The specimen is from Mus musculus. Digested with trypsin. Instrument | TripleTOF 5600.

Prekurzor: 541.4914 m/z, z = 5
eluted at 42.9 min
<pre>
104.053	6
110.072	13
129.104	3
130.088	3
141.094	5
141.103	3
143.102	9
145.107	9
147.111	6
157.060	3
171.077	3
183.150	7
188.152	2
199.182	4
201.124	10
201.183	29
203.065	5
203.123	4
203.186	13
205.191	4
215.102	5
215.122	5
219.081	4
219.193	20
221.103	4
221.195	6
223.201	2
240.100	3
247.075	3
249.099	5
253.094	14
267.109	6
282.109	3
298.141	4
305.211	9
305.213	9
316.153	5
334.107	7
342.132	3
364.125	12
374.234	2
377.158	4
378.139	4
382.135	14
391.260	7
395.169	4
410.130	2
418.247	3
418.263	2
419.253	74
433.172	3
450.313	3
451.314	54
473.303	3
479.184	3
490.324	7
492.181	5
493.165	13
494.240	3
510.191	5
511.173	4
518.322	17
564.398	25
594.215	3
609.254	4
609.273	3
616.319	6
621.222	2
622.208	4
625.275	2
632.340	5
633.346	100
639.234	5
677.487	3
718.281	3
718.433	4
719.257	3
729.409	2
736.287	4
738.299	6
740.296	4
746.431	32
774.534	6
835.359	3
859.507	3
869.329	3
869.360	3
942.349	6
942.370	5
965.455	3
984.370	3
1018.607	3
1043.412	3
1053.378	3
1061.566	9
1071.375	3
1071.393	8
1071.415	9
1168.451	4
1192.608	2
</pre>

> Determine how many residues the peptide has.
Number of residues: 18.

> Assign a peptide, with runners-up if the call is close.
(itraq8)-NVDLLSDMVQEHDEPILK(itraq8)
Confidence: secure, 99%

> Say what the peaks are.
104.053: M immonium; 110.072: H immonium; 203.065: internal SD; 215.102: internal VD; 247.075: internal DM; 249.099: internal EH-H2O; 267.109: internal EH; 305.211: whole tag; 334.107: internal SDM; 364.125: internal EHD-H2O; 382.135: internal EHD; 391.260: a1+; 419.253: b1+; 433.172: internal SDMV; 451.314: y1+; 479.184: internal HDEP; 490.324: a2+; 510.191: internal QEHD; 511.173: internal EHDE; 518.322: b2+; 564.398: y2+; 616.319: b3-NH3+; 633.346: b3+; 677.487: y3+; 718.433: a4+; 729.409: b4-NH3+; 746.431: b4+; 774.534: y4+; 859.507: b5+; 965.455: b14++; 1018.607: y6+; 1061.566: b7+; 1192.608: b8+

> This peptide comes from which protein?
Nucleosome assembly protein 1-like 1 (Nap1l1, P28656), residues 177 to 194.

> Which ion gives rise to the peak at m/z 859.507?
m/z 859.507 = b5+; the first 5 residues (NVDLL), charge 1+.

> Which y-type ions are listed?
y1, y2, y3, y4 and y6.

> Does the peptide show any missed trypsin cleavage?
Zero.